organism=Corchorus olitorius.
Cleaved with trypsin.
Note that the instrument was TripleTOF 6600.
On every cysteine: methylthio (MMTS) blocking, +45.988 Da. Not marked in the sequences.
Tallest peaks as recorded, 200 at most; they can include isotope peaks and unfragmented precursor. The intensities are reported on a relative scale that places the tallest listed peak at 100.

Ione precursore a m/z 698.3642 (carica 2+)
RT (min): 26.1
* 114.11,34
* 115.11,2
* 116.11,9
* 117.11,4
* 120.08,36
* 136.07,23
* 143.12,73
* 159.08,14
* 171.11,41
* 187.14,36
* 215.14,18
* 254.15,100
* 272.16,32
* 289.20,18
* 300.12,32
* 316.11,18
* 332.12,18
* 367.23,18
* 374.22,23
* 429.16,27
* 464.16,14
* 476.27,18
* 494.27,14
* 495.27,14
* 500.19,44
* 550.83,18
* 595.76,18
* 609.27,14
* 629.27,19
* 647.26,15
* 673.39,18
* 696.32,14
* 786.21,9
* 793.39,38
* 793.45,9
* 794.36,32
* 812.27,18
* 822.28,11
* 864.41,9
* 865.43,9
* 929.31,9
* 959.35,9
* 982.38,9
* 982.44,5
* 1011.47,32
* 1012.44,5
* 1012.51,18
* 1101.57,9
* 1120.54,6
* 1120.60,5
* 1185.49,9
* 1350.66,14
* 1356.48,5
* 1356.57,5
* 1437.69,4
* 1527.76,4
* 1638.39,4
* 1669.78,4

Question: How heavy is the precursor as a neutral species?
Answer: 1394.714 Da, from (m/z − 1.00728) × 2.

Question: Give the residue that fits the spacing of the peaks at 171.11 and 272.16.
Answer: gap=101.05; residue=threonine (T); residue mass=101.05

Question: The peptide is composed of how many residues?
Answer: 13 amino acid residues.

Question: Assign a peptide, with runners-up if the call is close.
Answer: GLTIFAPSDEAFK [very strong]

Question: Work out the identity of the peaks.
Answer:
y4: 494.27
y5: 609.27
y6: 696.32
y7: 793.39
y8: 864.41
y9: 1011.47
b2: 171.11
b3: 272.16
y4-H2O: 476.27
b3-H2O: 254.15
b4-H2O: 367.23
a2: 143.12
internal PSD: 300.12
internal PSDE: 429.16

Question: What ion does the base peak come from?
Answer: m/z 254.15: b3-H2O, the first 3 residues (GLT), charge 1+ after loss of water.

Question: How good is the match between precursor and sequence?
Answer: Theoretical m/z = 698.3614, thus error = +4.1 ppm.

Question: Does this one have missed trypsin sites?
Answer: There are none.

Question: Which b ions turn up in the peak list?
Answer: b2 and b3.